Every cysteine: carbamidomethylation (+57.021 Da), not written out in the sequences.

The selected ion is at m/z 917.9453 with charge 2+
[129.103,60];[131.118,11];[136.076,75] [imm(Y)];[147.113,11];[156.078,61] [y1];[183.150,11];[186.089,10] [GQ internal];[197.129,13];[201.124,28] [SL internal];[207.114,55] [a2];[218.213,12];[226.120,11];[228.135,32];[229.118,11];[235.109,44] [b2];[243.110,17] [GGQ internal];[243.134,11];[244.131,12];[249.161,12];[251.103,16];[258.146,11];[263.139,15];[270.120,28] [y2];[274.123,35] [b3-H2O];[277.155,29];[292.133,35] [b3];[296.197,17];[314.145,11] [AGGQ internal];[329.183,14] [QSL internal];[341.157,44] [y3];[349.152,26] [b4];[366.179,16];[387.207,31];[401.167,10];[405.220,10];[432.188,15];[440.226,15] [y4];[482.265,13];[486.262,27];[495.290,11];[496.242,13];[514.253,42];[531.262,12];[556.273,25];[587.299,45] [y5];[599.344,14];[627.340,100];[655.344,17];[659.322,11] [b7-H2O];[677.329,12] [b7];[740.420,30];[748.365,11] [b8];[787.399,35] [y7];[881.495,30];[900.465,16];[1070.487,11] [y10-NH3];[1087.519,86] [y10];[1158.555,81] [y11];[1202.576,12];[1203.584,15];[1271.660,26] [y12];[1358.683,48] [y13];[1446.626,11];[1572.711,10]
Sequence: YAGGQSLAGDQSLFVANH
Match probability: 99%
Elemental formula: C80H119N23O27
Precursor neutral mass: 1833.876 Da
Termini: one end was not made by the enzyme

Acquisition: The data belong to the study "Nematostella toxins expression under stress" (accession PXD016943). The sample comes from Nematostella vectensis. Conditions of this sample: material: whole polyps (3 females pooled); strain: North Carolina population; treatment: control (20 °C, normal conditions). Peptides were generated by digestion with trypsin. Fragment spectra were generated by HCD and measured on Q Exactive.